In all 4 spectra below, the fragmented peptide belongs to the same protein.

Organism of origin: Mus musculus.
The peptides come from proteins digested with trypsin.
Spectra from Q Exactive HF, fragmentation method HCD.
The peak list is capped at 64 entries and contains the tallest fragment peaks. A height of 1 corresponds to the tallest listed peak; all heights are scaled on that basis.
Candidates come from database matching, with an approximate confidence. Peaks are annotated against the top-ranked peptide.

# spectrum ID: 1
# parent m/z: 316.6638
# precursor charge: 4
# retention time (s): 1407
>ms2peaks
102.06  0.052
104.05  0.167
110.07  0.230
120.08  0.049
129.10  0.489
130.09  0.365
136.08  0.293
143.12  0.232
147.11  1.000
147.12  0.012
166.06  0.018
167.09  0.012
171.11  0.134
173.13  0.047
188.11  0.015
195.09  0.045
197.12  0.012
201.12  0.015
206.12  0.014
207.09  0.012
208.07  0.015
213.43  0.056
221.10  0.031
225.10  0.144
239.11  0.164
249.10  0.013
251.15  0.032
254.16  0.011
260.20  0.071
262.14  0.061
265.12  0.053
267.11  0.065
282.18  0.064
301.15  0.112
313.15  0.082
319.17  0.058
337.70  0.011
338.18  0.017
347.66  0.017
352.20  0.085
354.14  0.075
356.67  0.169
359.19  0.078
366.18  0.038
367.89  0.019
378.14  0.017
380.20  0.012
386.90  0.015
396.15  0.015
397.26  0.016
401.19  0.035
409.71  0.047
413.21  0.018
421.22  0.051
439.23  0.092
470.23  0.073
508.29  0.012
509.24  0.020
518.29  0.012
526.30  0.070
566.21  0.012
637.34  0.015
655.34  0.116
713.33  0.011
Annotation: y1 +K 147.11, y2 +D 262.14, y3 +P 359.19, y5²⁺ +HE 313.15, y6²⁺ +S 356.67, y7²⁺ +L 413.21, b2 +TH 239.11, b3 +L 352.20, b4 +S 439.23, y1-H2O 129.10, y1-NH3 130.09, y4-H2O 470.23, y6-H2O²⁺ 347.66, b2-H2O 221.10, b4-H2O 421.22, internal LS-CO 173.13, internal LS 201.12, internal SH-H2O 207.09, internal SH 225.10, internal HE-H2O 249.10, internal HL 251.15, internal HE 267.11, internal HLS 338.18, internal SHE 354.14, immonium E 102.06, immonium H 110.07
Suggested sequence: THLSLSHEPDK
Chance of being right: 0.99

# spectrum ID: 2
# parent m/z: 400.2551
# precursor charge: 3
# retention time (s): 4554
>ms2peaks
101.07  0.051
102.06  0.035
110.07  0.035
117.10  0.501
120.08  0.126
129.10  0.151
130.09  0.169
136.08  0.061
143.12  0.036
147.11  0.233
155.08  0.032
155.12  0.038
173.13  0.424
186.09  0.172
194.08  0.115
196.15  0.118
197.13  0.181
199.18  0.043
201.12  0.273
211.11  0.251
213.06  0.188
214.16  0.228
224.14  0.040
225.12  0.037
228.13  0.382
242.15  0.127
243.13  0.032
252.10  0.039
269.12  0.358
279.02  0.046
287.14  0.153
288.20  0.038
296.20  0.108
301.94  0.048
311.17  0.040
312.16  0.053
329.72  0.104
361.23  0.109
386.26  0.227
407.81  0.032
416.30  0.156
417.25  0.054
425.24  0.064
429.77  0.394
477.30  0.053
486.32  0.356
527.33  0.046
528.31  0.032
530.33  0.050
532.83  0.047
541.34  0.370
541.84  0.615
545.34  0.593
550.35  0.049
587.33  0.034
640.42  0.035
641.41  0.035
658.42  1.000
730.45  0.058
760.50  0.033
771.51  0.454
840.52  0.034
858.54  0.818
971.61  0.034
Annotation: y1 +K 147.11, y3 +RL 416.30, y4 +E 545.34, y5 +L 658.42, y5²⁺ 329.72, y6 +L 771.51, y6²⁺ 386.26, y7 +S 858.54, y7²⁺ 429.77, y8²⁺ +L 486.32, y9²⁺ +Q 550.35, b2 +VQ 228.13, b5 +LSL 541.34, y1-H2O 129.10, y1-NH3 130.09, y4-H2O 527.33, y4-NH3 528.31, y5-H2O 640.42, y7-H2O 840.52, y9-NH3²⁺ 541.84, b2-NH3 211.11, internal LS-CO 173.13, internal LS 201.12, internal QL-CO 214.16, internal LE-H2O 225.12, internal QL 242.15, internal LE 243.13, immonium Q 101.07, immonium E 102.06
Suggested sequence: VQLSLLERLK
Chance of being right: 0.99

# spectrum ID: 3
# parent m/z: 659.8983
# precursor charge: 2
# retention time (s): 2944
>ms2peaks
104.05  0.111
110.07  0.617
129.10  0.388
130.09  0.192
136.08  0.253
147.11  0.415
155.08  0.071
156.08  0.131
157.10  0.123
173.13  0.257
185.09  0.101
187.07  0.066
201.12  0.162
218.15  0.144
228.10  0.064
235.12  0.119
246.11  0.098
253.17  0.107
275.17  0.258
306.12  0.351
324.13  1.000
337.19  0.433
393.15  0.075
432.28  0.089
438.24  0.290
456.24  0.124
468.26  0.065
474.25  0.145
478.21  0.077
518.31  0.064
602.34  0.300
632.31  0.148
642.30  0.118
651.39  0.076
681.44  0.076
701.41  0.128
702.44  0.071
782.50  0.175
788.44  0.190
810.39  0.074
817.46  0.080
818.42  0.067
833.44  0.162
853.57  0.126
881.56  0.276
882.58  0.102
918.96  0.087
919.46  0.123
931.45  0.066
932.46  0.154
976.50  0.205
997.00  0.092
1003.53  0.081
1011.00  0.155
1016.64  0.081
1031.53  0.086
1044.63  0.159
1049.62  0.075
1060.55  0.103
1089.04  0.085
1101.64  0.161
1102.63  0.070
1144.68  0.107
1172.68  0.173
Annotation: y1 +K 147.11, y2 +A 218.15, y3 +G 275.17, y4 +Y 438.24, y10 1049.62, b6 681.44, b7 +T 782.50, b8 +V 881.56, b9 +Y 1044.63, b10 +G 1101.64, b11 +A 1172.68, y1-H2O 129.10, y1-NH3 130.09, y2-NH3 201.12, b2-NH3 253.17, b8-H2O²⁺ 432.28, a8 853.57, a11 1144.68, precursor-NH3²⁺ 651.39, immonium Y 136.08
Suggested sequence: IRVIAQTVYGAK
Chance of being right: 0.99

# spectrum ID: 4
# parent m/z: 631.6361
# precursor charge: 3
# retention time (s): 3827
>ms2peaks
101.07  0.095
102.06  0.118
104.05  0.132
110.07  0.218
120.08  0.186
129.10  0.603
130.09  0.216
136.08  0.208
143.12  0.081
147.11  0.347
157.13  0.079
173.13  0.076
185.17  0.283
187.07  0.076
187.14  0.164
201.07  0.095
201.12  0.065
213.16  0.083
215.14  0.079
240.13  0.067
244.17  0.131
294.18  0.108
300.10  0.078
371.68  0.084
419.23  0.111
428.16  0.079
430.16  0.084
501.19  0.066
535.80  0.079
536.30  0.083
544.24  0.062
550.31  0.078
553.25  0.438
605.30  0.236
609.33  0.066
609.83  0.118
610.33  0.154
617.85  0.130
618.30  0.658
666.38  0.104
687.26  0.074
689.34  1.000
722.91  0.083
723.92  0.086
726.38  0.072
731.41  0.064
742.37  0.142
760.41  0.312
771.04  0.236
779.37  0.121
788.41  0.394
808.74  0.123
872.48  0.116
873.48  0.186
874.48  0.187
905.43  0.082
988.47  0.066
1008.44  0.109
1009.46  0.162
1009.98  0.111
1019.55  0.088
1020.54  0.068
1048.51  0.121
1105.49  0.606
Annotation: y1 +K 147.11, y5 419.23, y6 +W 605.30, y7 +H 742.37, y7²⁺ 371.68, y8 +Y 905.43, y9 +C 1008.44, y10 +P 1105.49, y10²⁺ 553.25, b6 618.30, b7 +A 689.34, b8 +V 788.41, b10 +PC 988.47, y1-H2O 129.10, y1-NH3 130.09, y10-H2O²⁺ 544.24, a8 760.41, internal DA 187.07, internal PC 201.07, internal PCYH 501.19, immonium H 110.07, immonium F 120.08, immonium Y 136.08
Suggested sequence: RAGAFDAVPCYHWSAGGK
Chance of being right: 0.99

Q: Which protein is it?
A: Monofunctional C1-tetrahydrofolate synthase, mitochondrial (Mthfd1l, Q3V3R1).

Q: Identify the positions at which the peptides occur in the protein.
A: VQLSLLERLK (397-406), RAGAFDAVPCYHWSAGGK (818-835), IRVIAQTVYGAK (868-879), THLSLSHEPDK (909-919).

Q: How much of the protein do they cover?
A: Covered: 51 of 977 residues = 5%.